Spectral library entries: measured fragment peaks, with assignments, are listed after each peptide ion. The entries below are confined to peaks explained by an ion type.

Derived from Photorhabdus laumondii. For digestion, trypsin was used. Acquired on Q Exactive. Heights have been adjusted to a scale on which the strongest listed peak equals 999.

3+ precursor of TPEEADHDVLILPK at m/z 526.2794
110.072 183 immonium H
129.103 190 y1-H2O
130.087 56 y1-NH3
147.113 191 y1
171.113 198 a2
185.165 140 internal-VL-CO
199.108 194 b2
213.160 145 internal-VL
226.155 198 y2-H2O
227.103 92 internal-PE
244.166 999 y2
357.251 155 y3
441.273 42 internal-DVLI
448.176 199 b8 2+
467.791 53 y8 2+
470.336 50 y4
492.597 369 y13 3+
497.709 128 b9 2+
520.275 40 prec-H2O 3+
542.210 56 internal-PEEAD
554.252 76 b10 2+
583.420 72 y5
616.340 44 y11-H2O 2+
643.258 40 b6
680.858 75 y12-H2O 2+
682.489 74 y6
689.866 176 y12 2+
738.388 205 y13 2+
797.516 70 y7
994.412 53 b9
1107.500 80 b10
Probability: 99%

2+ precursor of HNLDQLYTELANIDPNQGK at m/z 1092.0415
204.134 51 y2
212.103 27 internal-PN
228.134 21 internal-NL
235.082 32 b2-NH3
252.109 251 b2
314.182 30 y3-H2O
315.165 42 y3-NH3
332.193 74 y3
340.162 76 internal-PNQ
347.183 70 b3-H2O
365.193 77 b3
397.182 26 internal-PNQG
429.209 20 y4-NH3
446.236 48 y4
455.189 20 internal-DPNQ
471.220 21 internal-NLDQ
480.220 165 b4
526.263 106 y5-NH3
543.289 999 y5
591.253 25 b5-NH3
608.279 129 b5
641.290 38 y6-NH3
658.316 213 y6
693.368 61 a6
704.338 38 b6-NH3
721.362 204 b6
771.402 46 y7
856.431 33 a7
867.405 30 b7-NH3
868.412 33 y8-NH3
884.426 145 b7
885.438 179 y8
956.479 113 y9
967.463 35 b8-H2O
985.474 55 b8
1069.563 83 y10
1083.037 41 prec-H2O 2+
1083.533 109 prec-NH3 2+
1096.506 40 b9-H2O
1114.517 107 b9
1198.607 53 y11
1199.608 55 a10
1227.602 118 b10
1282.626 22 y12-NH3
1298.639 106 b11
1299.650 185 y12
1412.681 70 b12
1462.719 137 y13
1525.766 97 b13
1575.803 51 y14
1622.789 24 b14-H2O
1623.773 56 b14-NH3
1640.795 249 b14
1686.845 20 y15-NH3
1703.863 36 y15
1818.886 42 y16
1931.982 45 y17
Probability: 99%

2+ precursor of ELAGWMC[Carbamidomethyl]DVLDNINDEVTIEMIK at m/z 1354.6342
215.139 132 a2
243.134 126 b2
244.109 177 internal-GW
260.197 208 y2
296.161 106 b3-H2O
315.145 186 internal-AGW
353.181 106 b4-H2O
371.192 122 b4
375.137 109 internal-C[Carbamidomethyl]DV
391.238 311 y3
407.107 193 internal-MC[Carbamidomethyl]D
506.172 101 internal-MC[Carbamidomethyl]DV
520.281 724 y4
529.278 325 a5
539.262 548 b5-H2O
557.273 293 b5
593.184 98 internal-WMC[Carbamidomethyl]D
633.364 230 y5
670.298 254 b6-H2O
734.413 778 y6
833.483 199 y7
848.338 145 b7
945.353 102 b8-H2O
962.533 241 y8
963.549 110 y8 13C
964.546 119 y8 13C2
1044.438 135 b9-H2O
1062.437 232 b9
1077.556 196 y9
1175.518 138 b10
1191.593 703 y10
1304.680 232 y11
1418.725 539 y12
1517.696 131 b13
1533.747 844 y13
1646.833 999 y14
1745.899 433 y15
1860.932 330 y16
2020.974 489 y17
2152.016 361 y18
Probability: 99%

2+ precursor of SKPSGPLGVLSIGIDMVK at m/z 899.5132
129.103 316 y1-H2O
130.087 50 y1-NH3
147.113 132 y1
183.149 57 internal-PL-CO
198.124 43 b2-H2O
211.144 39 internal-PL
216.134 135 b2
242.114 50 internal-PSG
246.181 72 y2
377.222 92 y3
452.250 65 internal-PSGPL
457.241 36 b5
492.249 84 y4
509.271 34 internal-PSGPLG
662.353 158 y6
667.377 41 b7
671.399 40 y13 2+
699.908 60 y14 2+
711.404 98 b15 2+
775.441 65 y7
782.943 47 y16-H2O 2+
791.948 999 y16 2+
823.472 41 b9
862.472 170 y8
890.512 46 prec-H2O 2+
936.550 46 b10
975.555 235 y9
1131.645 186 y11
1136.669 38 b12
1341.782 121 y13
1398.809 89 y14
1421.796 68 b15
1485.840 84 y15
1582.891 178 y16
Probability: 99%

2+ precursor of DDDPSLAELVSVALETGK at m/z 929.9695
147.113 43 y1
157.097 58 internal-PS-CO
167.082 144 internal-PS-H2O
185.092 204 internal-PS
204.135 116 y2
231.062 147 b2
280.166 163 internal-PSL-H2O
282.109 96 internal-DPS-H2O
298.176 128 internal-PSL
300.120 64 internal-DPS
305.182 295 y3
314.171 63 internal-LAE
346.088 267 b3
369.214 118 internal-PSLA
416.215 79 y4-H2O
434.225 237 y4
443.141 92 b4
498.256 135 internal-PSLAE
512.162 249 b5-H2O
530.170 129 b5
547.309 220 y5
611.341 102 internal-PSLAEL
618.346 452 y6
625.247 350 b6-H2O
643.257 207 b6
696.284 76 b7-H2O
714.294 304 b7
717.414 183 y7
748.424 35 y15-H2O 2+
757.428 193 y15 2+
757.930 225 y15 2+ 13C
804.446 762 y8
843.338 221 b8
903.515 605 y9
938.403 59 b9-H2O
956.422 149 b9
1016.600 488 y10
1055.496 77 b10
1127.630 61 y11-H2O
1145.642 667 y11
1198.672 41 y12-H2O
1216.680 999 y12
1329.764 150 y13
1330.766 161 y13 13C
1416.799 155 y14
Probability: 99%

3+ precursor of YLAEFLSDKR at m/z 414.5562
86.097 340 immonium L/I
102.056 42 immonium E
120.081 192 immonium F
136.076 999 immonium Y
157.134 74 internal-LA-CO
173.092 156 internal-AE-CO
175.119 82 y1
185.129 89 internal-LA
201.087 192 internal-AE
233.165 53 internal-FL-CO
249.124 26 internal-EF-CO
249.160 339 a2
253.140 13 y4 2+
261.160 20 internal-FL
277.119 23 internal-EF
277.155 47 b2
303.214 304 y2
309.682 23 y5 2+
314.171 34 internal-LAE
348.156 75 internal-AEF
383.217 174 y6 2+
418.241 30 y3
438.733 95 y7-H2O 2+
447.737 51 y7 2+
461.240 18 internal-LAEF
483.257 174 y8 2+
488.249 10 y4-NH3
505.274 231 y4
539.799 48 y9 2+
618.358 173 y5
765.426 221 y6
876.458 10 y7-H2O
894.470 66 y7
965.513 22 y8
Probability: 99%